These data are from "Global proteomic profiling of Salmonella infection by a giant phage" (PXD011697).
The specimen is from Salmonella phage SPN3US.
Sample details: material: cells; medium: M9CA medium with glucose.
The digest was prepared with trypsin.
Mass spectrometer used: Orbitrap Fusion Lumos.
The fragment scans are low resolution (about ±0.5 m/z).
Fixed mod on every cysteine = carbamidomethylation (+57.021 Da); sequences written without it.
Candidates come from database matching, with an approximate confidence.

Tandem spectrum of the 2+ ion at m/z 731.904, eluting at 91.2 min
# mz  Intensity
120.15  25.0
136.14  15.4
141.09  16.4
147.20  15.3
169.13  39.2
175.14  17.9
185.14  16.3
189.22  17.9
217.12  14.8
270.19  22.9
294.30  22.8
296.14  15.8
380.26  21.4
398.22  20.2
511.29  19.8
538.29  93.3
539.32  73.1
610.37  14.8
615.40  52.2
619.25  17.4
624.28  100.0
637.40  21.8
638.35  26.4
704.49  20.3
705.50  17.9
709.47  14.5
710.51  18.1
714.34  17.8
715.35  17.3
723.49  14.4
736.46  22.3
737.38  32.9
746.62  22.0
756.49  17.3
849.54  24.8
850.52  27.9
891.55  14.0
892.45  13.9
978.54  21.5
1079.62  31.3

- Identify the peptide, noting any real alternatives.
  * DTPATQLVVPFFK	99%

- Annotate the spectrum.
  imm(F) 120.15; y1 147.20; a2 189.22; b2 217.12; y2 294.30; b3-H2O 296.14; y4 538.29; y11^2 624.28; y5 637.40; y6 736.46; y7 849.54

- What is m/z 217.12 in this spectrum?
  What appears at m/z 217.12 is b2, namely the first 2 residues (DT), charge 1+.

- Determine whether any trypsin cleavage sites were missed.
  Zero missed sites.

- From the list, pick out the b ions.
  b2.

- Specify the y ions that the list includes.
  y1, y2, y4, y5, y6, y7 and y11.